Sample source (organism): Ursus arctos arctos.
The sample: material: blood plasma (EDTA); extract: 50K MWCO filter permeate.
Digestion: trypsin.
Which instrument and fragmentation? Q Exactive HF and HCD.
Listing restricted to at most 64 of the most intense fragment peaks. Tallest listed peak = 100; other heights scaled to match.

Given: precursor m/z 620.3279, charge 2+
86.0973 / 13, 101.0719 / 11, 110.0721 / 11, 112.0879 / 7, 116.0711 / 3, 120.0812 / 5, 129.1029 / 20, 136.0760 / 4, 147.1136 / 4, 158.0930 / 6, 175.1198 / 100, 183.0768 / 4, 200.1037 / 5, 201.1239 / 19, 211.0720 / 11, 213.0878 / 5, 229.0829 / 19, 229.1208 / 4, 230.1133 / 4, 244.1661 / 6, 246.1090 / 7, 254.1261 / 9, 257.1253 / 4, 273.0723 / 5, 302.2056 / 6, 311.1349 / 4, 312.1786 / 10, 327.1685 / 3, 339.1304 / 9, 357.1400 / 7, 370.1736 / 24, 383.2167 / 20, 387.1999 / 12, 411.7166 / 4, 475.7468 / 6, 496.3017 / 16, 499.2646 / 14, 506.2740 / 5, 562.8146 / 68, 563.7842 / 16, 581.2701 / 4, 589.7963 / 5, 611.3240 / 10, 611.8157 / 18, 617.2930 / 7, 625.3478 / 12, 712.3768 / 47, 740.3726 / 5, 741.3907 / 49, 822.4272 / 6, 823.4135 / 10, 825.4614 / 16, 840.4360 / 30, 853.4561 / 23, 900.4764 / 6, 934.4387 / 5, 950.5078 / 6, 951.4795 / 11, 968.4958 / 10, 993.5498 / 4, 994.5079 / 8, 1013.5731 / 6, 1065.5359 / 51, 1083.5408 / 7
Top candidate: [Formyl]-VNTRPSGIPDR - 0.45; or VNT[Formyl]RPSGIPDR - 0.35
Neutral mass: 1238.641 Da
Labelled peaks under the best match: 86.0973 is imm L/I | 112.0879 is imm R-NH3 | 158.0930 is y1-NH3 | 175.1198 is y1 | 370.1736 is y3-NH3 | 387.1999 is y3 | 499.2646 is b4 | 611.3240 is parent-H2O 2+ | 611.8157 is parent-NH3 2+ | 712.3768 is a7 | 740.3726 is b7 | 741.3907 is y7 | 825.4614 is a8 | 853.4561 is b8 | 950.5078 is b9 | 1065.5359 is b10